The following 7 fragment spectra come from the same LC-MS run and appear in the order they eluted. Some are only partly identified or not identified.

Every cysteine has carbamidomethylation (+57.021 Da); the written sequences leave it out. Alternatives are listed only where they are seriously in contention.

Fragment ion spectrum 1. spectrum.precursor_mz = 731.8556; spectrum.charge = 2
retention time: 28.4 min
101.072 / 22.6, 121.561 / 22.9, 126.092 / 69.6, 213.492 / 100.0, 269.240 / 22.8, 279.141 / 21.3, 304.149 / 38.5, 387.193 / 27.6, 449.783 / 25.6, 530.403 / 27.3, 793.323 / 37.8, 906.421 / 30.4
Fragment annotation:
793.323: y7
906.421: y8 +L
387.193: b4
101.072: Q immonium
126.092: K(ac)-NH3 immonium
First choice: LDSAK(ac)LSSDQNDK (confidence 0.85)
Formula: C59H99N17O26; Monoisotopic mass: 1461.6947 Da; Species: Homo sapiens; Order not shown by the fragments: L1-A4, S7-K13

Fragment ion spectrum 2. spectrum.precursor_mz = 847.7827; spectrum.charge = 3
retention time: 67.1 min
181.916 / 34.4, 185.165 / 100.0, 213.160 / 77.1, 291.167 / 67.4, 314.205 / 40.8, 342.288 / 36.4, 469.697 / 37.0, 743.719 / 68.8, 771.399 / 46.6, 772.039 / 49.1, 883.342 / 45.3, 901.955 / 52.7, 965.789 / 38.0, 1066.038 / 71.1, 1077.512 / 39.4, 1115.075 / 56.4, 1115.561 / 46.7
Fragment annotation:
291.167: y3 +SGK
1077.512: y10
901.955: y16²⁺
1066.038: y19²⁺ +TQV
213.160: b2 +VL
314.205: b3 +T
185.165: a2
First choice: VLTPTQVK(ac)NRPTSISWDGLDSGK (confidence 0.90)
Formula: C111H181N31O37; Monoisotopic mass: 2540.3235 Da; Species: Homo sapiens; Order not shown by the fragments: V1-L2, T5-V7, K8-S13, I14-D20, S21-K23

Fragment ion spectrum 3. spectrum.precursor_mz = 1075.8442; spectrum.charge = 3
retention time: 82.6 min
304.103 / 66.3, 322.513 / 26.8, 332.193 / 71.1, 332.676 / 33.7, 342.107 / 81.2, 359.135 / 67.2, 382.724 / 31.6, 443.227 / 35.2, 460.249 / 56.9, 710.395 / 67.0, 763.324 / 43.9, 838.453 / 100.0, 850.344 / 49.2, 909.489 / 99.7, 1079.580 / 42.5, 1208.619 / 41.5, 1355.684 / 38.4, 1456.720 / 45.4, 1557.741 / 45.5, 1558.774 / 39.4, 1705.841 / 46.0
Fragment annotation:
332.193: y4
460.249: y5 +Q
710.395: y7 +HL
838.453: y9 +GA
909.489: y10 +A
1079.580: y11 +K(ac)
1208.619: y12 +E
1355.684: y13 +M(ox)
1456.720: y14 +T
1557.741: y15 +T
359.135: b3 +WGD
850.344: b8
443.227: y5-NH3
First choice: WGDAGAEYVVESTGVFTTM(ox)EK(ac)AGAHLQGGAK (confidence 0.90)
Formula: C141H213N37O48S; Monoisotopic mass: 3224.5084 Da; Species: Homo sapiens; Order not shown by the fragments: W1-D3, A4-Y8, V9-F16, G23-A24, H25-L26, G28-K31

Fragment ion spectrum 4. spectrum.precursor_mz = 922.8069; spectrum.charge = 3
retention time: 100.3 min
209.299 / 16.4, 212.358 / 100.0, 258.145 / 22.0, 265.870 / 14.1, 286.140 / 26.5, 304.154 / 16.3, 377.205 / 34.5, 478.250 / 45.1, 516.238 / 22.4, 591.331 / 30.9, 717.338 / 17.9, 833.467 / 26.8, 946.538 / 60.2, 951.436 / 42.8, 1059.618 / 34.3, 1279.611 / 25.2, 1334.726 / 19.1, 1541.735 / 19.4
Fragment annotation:
377.205: y3 +TEK
478.250: y4 +T
591.331: y5 +I
833.467: y7 +EI
946.538: y8 +L
1059.618: y9 +L
1334.726: y11 +M(ox)Q
717.338: b6
951.436: b8 +FS
258.145: y2-H2O
286.140: int(DK(ac))
First choice: VIGM(ox)HYFSPVDK(ac)M(ox)QLLEIITTEK (confidence 0.90)
Formula: C125H200N28O38S2; Monoisotopic mass: 2765.4020 Da; Species: Homo sapiens; Order not shown by the fragments: V1-Y6, F7-S8, P9-K12, M13-Q14, E17-I18, T21-K23

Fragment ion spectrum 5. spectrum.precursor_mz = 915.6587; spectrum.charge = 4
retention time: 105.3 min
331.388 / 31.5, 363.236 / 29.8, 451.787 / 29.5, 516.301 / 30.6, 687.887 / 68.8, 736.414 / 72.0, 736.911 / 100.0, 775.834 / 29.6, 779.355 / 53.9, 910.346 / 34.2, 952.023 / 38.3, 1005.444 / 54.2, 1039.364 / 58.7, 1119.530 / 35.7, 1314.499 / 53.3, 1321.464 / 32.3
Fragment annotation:
910.346: y7
1039.364: y8 +E
1314.499: y10 +FQ
779.355: b6
1005.444: b8 +PE
First choice: HPYFYAPELLYYANK(ac)YNGVFQECCQAEDK (confidence 0.60)

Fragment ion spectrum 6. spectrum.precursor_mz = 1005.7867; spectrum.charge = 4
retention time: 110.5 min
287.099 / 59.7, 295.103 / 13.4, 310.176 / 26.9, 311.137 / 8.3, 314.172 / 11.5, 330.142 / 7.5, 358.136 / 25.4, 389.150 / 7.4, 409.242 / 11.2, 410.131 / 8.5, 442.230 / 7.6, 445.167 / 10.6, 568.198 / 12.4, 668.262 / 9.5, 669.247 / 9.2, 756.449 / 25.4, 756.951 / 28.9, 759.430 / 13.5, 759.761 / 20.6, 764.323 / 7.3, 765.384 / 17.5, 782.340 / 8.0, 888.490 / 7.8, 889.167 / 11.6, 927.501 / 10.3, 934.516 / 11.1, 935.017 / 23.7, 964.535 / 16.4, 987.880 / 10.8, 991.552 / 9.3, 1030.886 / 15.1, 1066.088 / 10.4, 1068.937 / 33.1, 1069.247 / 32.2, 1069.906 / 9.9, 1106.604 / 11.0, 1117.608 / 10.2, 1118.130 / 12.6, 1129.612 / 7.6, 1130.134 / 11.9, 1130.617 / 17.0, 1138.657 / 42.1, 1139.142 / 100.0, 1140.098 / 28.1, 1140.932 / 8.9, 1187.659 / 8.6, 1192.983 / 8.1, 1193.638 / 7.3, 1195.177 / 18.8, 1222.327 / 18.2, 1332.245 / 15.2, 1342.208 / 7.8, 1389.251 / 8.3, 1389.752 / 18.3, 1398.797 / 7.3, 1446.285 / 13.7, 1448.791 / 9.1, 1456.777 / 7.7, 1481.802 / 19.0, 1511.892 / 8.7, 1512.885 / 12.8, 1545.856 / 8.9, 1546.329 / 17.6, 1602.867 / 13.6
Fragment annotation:
310.176: y2 +YK
409.242: y3 +V
1511.892: y12
756.449: y12²⁺
759.430: y19³⁺
1195.177: y20²⁺ +L
1389.251: y23²⁺ +DCI
987.880: y25³⁺ +AL
1030.886: y26³⁺ +E
287.099: b3 +DGN
358.136: b4 +A
445.167: b5 +S
1130.134: y19-NH3²⁺
330.142: a4
314.172: int(LEA)
389.150: int(LDC)
756.951: y12²⁺+i
759.761: y19³⁺+i
1389.752: y23²⁺+i
1512.885: y12+i
First choice: DGNASGTTLLEALDCILPPTRPTDK(ac)PLRLPLQDVYK (confidence 0.90)
Formula: C177H291N47O57S; Monoisotopic mass: 4019.1038 Da; Order not shown by the fragments: D1-N3, G6-L10, A12-L13, D14-I16, P18-D24, K25-D33, Y35-K36

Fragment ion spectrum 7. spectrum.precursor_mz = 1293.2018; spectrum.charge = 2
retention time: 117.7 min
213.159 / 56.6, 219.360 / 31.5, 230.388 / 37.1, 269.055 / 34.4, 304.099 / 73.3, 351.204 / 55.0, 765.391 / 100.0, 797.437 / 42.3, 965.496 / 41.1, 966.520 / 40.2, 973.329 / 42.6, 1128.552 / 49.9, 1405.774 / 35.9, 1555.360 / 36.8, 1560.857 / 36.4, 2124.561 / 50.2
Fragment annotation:
351.204: y3 +FGK
765.391: y8
965.496: y10 +SI
1128.552: y11 +Y
213.159: b2 +VL
797.437: b9
First choice: VLVTGAAGQIAYSLLYSIGNGSVFGK (confidence 0.60)

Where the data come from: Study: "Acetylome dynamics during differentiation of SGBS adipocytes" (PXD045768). Taxon: Homo sapiens. Urea lysis, reduction/alkylation, tryptic digestion, acetyl-lysine peptide immunoaffinity enrichment (PTMScan); label-free nanoLC C18 170 min gradient, Q Exactive HF positive-mode DDA top 10. The sample: strain: SGBS; material: differentiating adipocytes (cells); treatment: adipogenic differentiation; extract: acetyl-lysine immunoaffinity enriched peptides. Proteolysis was carried out with trypsin. Spectrometer: Q Exactive HF.